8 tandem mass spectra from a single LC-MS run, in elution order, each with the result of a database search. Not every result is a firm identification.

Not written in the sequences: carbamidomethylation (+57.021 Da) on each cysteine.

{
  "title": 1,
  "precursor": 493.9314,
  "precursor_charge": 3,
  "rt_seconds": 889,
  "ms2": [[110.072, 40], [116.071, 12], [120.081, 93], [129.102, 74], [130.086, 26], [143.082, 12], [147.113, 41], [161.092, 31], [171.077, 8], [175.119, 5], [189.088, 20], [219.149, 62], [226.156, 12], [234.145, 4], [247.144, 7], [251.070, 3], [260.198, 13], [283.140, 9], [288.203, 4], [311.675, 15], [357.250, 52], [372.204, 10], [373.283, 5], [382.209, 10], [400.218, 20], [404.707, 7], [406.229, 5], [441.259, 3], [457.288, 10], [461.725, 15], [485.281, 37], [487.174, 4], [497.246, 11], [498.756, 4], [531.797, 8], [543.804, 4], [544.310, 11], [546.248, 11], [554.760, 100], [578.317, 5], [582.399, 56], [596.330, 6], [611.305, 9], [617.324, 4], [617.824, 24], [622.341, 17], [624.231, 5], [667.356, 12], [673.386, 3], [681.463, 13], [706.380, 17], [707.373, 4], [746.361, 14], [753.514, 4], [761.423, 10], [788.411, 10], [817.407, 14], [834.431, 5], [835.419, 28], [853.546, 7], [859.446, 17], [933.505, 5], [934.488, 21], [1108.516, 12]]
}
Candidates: unassigned

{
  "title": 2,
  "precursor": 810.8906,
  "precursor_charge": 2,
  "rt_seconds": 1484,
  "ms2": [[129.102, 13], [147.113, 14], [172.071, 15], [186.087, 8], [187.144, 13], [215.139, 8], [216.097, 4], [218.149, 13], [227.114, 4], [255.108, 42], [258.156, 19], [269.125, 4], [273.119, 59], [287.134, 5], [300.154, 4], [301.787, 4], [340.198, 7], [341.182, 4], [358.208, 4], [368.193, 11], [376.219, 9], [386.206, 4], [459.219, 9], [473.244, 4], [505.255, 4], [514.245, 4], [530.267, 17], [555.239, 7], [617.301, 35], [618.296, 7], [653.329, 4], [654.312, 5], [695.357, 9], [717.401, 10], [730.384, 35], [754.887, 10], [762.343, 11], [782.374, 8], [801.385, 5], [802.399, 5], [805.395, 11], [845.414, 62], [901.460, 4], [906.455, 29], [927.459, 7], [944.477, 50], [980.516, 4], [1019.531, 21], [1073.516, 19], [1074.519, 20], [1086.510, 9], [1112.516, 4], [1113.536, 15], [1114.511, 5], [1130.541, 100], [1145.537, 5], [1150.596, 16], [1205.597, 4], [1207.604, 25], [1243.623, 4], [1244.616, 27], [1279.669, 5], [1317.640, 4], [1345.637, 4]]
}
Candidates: no reliable match
Several fragments fit a peptide of similar m/z: ANTQGMITSNVETQK (2+), giving 147.113: y1+, 186.087: b2+, 287.134: b3+, 376.219: y3+, 906.455: y8+, 1019.531: y9+, 1207.604: y11+

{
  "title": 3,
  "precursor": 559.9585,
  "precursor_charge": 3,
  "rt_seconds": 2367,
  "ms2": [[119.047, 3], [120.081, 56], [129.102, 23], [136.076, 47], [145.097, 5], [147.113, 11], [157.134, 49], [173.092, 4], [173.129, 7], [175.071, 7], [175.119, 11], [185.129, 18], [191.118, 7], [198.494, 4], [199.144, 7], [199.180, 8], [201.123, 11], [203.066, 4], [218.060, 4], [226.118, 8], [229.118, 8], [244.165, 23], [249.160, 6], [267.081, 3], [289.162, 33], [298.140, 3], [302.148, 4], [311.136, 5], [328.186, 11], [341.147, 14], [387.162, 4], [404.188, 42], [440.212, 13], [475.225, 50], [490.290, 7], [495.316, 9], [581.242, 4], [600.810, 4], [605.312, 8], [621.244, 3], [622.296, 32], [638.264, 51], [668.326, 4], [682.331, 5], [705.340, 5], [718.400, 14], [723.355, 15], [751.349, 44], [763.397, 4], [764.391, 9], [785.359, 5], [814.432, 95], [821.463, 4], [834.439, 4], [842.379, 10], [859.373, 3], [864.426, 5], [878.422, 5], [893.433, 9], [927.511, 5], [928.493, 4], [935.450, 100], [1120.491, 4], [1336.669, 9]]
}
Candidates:
1. SGHGGGQGIIPQDVLDK - 75%
Fragment annotation: 814.432: y7+, 638.264: b8+, 751.349: b9+, 129.102: y1-H2O+, 723.355: a9+, 341.147: internal-PQD, 440.212: internal-PQDV, 328.186: internal-DVL, 147.113: y1+, 864.426: b10+, 927.511: y8+, 668.326: internal-PQDVLD, 581.242: b7+, 621.244: b8-NH3+

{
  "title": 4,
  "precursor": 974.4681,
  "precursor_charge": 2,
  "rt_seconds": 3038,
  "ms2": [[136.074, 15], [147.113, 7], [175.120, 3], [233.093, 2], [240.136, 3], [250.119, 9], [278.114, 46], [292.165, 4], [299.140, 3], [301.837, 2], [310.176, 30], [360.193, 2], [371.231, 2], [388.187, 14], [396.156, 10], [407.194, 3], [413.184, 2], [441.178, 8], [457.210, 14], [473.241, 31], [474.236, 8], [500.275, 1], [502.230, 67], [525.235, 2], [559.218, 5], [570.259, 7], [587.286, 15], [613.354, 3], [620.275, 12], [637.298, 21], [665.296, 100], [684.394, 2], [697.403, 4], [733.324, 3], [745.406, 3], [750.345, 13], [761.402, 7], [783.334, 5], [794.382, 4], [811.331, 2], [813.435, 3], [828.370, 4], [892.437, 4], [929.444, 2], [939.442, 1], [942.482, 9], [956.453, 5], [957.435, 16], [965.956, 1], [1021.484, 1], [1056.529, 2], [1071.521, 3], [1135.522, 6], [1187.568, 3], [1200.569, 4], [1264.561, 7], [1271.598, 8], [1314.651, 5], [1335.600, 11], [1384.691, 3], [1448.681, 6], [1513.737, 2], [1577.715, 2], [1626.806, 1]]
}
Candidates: not identified

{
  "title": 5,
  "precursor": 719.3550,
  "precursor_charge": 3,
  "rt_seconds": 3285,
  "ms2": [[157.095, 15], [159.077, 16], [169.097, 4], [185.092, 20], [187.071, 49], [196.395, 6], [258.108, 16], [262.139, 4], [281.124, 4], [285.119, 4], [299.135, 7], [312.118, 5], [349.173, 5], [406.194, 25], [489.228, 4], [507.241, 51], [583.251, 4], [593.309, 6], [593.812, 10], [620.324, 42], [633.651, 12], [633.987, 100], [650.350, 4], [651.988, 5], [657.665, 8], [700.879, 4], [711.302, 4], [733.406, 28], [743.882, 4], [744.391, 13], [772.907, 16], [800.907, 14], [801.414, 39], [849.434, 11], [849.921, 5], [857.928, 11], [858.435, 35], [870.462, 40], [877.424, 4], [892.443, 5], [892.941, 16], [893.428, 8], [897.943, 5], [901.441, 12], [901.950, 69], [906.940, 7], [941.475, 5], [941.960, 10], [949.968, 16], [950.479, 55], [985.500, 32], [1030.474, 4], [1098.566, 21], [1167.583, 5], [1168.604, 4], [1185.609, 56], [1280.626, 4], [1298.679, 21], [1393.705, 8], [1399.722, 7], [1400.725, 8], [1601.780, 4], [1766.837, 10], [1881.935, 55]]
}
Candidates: unknown

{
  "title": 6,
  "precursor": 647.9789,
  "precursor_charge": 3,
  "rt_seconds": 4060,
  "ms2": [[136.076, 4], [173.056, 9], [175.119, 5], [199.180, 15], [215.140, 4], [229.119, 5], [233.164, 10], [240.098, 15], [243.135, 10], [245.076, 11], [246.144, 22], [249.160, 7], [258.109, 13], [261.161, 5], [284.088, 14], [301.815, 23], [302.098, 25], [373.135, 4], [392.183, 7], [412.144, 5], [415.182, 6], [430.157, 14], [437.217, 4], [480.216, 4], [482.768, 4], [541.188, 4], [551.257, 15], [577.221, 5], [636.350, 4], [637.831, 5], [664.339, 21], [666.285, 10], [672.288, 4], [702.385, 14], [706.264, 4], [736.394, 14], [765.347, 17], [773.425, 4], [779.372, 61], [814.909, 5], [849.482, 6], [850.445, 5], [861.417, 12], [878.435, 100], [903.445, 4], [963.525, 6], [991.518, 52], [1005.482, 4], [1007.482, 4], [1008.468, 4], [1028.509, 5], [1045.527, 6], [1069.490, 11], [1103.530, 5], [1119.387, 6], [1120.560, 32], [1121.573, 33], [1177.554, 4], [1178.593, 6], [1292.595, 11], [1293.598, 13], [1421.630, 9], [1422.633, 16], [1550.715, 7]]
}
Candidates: no peptide assigned

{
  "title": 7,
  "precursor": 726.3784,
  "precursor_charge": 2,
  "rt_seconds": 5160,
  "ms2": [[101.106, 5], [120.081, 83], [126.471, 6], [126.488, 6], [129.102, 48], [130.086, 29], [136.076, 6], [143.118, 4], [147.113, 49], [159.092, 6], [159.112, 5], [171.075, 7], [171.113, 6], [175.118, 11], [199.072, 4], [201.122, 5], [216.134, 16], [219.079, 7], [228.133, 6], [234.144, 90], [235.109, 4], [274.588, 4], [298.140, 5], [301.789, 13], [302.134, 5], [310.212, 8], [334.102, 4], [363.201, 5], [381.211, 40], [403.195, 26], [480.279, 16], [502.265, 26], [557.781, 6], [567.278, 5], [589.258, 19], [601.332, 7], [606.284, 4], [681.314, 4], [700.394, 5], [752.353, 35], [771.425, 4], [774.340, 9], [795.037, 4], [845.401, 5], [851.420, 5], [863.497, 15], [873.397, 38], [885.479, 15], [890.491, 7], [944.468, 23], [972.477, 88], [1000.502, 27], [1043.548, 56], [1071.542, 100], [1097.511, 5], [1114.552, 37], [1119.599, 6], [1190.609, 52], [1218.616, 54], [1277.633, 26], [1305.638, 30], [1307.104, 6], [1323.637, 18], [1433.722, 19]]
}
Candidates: none found

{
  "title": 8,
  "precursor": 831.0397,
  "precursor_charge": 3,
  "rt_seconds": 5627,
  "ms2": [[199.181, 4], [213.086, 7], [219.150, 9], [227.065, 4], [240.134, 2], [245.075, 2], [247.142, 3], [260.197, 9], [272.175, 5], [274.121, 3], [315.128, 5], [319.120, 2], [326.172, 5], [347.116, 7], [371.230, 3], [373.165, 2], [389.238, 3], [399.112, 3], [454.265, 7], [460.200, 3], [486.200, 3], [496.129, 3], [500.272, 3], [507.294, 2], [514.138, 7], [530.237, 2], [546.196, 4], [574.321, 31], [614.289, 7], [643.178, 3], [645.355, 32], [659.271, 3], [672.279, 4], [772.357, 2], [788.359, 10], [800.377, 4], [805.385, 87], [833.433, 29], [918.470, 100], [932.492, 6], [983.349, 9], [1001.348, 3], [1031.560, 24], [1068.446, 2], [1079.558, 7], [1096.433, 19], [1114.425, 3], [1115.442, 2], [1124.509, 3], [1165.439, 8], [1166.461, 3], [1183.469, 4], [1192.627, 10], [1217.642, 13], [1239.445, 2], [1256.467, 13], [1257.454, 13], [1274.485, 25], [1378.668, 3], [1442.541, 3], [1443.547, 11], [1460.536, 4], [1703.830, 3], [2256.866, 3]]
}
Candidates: no confident match

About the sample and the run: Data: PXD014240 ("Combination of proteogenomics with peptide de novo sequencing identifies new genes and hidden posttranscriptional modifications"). The sample was taken from Sordaria macrospora. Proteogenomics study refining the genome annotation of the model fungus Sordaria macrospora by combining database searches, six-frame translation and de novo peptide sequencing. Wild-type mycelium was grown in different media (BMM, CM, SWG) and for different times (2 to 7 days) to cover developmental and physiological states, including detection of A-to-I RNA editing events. Conditions of this sample: strain: R19027 (wild type); genotype: wild type; genome: PRJNA391581; material: mycelium; time: 7 days; medium: BMM liquid medium; method: trypsin digestion, pH 8. Digestion was done with trypsin.